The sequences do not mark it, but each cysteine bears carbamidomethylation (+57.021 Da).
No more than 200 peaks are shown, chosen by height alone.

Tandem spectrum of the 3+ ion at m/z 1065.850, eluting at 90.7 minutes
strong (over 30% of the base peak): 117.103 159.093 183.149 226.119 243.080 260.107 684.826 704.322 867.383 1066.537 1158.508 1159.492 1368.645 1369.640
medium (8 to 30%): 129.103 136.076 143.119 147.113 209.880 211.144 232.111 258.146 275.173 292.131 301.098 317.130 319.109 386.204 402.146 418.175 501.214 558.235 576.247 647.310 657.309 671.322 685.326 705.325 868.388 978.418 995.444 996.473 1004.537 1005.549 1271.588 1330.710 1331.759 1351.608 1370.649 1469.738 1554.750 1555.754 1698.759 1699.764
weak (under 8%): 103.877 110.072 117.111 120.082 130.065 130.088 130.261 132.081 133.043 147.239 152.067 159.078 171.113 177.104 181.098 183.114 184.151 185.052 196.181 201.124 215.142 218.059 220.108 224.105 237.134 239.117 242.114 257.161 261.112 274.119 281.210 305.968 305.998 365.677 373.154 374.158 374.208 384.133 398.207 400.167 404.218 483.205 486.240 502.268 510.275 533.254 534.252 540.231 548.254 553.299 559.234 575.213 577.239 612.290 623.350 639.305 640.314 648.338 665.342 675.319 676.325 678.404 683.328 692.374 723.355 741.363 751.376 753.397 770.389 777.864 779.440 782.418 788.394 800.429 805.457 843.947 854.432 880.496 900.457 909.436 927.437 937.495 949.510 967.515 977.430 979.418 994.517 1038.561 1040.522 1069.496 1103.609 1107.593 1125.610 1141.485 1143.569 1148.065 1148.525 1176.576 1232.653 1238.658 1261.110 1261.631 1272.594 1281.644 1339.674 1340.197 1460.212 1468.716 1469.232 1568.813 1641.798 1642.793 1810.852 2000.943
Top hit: VCGTTGVILSAHTSLGSWPIYQYGNEEQK (secure, 99%)
Mods: only the fixed ones
Molecular formula: C141H215N37O46S
Calculated monoisotopic mass: 3194.5343 Da
Intensity explained: 65%
Bonds covered: 19 of 28
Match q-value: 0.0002
Source protein: Butyryl-CoA dehydrogenase (bcd2, Q18AQ1)
Taxon: Clostridioides difficile
Observed mass: 3194.528 Da
Order not fixed by the main ion series: V1-C2, T5-G6, L9-L15, G16-S17
Explained peaks: 110.072 -> imm(H) | 129.103 -> y1-H2O | 130.088 -> y1-NH3 | 133.043 -> imm(C(cam)) | 136.076 -> imm(Y) | 143.119 -> internal LG-CO | 147.113 -> y1 | 159.078 -> internal GT | 159.093 -> imm(W) | 171.113 -> internal LG | 183.114 -> internal LS-H2O | 183.149 -> internal PI-CO | 184.151 -> internal PI-CO iso1 | 201.124 -> internal LS | 211.144 -> internal PI | 218.059 -> internal CG | 232.111 -> a2 | 257.161 -> y2-H2O | 258.146 -> y2-NH3 | 260.107 -> b2 | 261.112 -> b2 iso1 | 274.119 -> internal SW | 275.173 -> y2 | 292.131 -> internal YQ | 301.098 -> internal CGT-H2O | 317.130 -> b3 | 319.109 -> internal CGT | 374.208 -> internal PIY | 386.204 -> y3-H2O | 400.167 -> b4-H2O | 404.218 -> y3 | 418.175 -> b4 | 501.214 -> b5-H2O | 502.268 -> internal PIYQ | 533.254 -> y4 | 548.254 -> a6 | 558.235 -> b6-H2O | 559.234 -> b6-H2O iso1 | 576.247 -> b6 | 647.310 -> y5 | 657.309 -> b7-H2O | 675.319 -> b7 | 676.325 -> b7 iso1 | 684.826 -> y11++ | 685.326 -> y11++ iso1 | 704.322 -> y6 | 705.325 -> y6 iso1 | 770.389 -> b8-H2O | 777.864 -> y12++ | 788.394 -> b8 | 867.383 -> y7 | 868.388 -> y7 iso1 | 977.430 -> y8-H2O | 978.418 -> y8-NH3 | 979.418 -> y8-NH3 iso1 | 995.444 -> y8 | 1141.485 -> y9-NH3 | 1158.508 -> y9 | 1261.110 -> y22++ | 1271.588 -> y10 | 1272.594 -> y10 iso1 | 1351.608 -> y11-NH3 | 1368.645 -> y11 | 1369.640 -> y11 iso1 | 1370.649 -> y11 iso2 | 1460.212 -> y27-NH3++ | 1468.716 -> y27++ | 1554.750 -> y12 | 1555.754 -> y12 iso1 | 1641.798 -> b17 | 1642.793 -> b17 iso1 | 1698.759 -> y14 | 1699.764 -> y14 iso1

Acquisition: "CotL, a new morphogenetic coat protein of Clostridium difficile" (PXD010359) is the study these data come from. Organism: Clostridioides difficile 630. Experimental condition: strain: 630; material: spores; extract: total spore proteins, urea 8 M. The digesting enzyme was trypsin. MS/MS on Q Exactive HF, fragmentation by HCD.